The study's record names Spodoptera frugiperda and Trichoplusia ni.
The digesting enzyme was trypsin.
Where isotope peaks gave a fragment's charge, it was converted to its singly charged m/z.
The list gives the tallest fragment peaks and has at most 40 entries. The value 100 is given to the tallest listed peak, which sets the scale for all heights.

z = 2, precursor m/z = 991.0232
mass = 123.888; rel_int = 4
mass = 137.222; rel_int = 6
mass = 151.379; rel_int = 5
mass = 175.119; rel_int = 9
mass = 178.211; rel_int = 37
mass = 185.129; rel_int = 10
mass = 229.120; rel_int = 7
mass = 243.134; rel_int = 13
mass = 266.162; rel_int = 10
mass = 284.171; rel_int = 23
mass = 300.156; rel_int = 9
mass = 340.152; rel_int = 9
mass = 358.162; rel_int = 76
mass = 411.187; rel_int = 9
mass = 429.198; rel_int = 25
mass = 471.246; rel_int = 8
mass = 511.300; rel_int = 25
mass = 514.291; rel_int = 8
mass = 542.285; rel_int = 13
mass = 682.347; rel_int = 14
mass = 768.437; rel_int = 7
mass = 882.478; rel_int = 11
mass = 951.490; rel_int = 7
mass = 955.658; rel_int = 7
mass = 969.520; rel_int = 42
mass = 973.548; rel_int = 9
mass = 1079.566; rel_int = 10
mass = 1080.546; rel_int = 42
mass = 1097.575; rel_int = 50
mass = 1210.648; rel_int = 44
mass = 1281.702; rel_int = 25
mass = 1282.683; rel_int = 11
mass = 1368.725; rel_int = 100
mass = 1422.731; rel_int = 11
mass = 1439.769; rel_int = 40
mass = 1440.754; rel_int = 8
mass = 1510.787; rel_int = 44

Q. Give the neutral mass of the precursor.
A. 1980.032 Da, found by subtracting 1.00728 from the m/z and multiplying the difference by 2.

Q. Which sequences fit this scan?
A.
- LEDLAASAIQSNSAVNIHK [high]

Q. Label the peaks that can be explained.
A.
* 185.129 = int. LA
* 229.120 = int. DL
* 243.134 = b2
* 266.162 = y2-18
* 284.171 = y2
* 300.156 = int. DLA
* 340.152 = b3-18
* 358.162 = b3
* 429.198 = int. EDLA
* 471.246 = b4
* 511.300 = y4
* 514.291 = a5
* 542.285 = b5
* 682.347 = b7-18
* 768.437 = y7
* 882.478 = y8
* 951.490 = y9-18
* 969.520 = y9
* 1079.566 = y10-18
* 1080.546 = y10-17
* 1097.575 = y10
* 1210.648 = y11
* 1281.702 = y12
* 1368.725 = y13
* 1422.731 = y14-17
* 1439.769 = y14
* 1510.787 = y15

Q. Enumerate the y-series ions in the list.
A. y2, y4, y7, y8, y9, y10, y11, y12, y13, y14 and y15.

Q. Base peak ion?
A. The peak at m/z 1368.725 is assigned to y13, which represents the last 13 residues (SAIQSNSAVNIHK), charge 1+.

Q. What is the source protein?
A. Protein sly1 homolog (LOC118282112, A0A2H1W8W1, Spodoptera frugiperda), residues 116 to 134 (not unique: other genes encoding it, 1).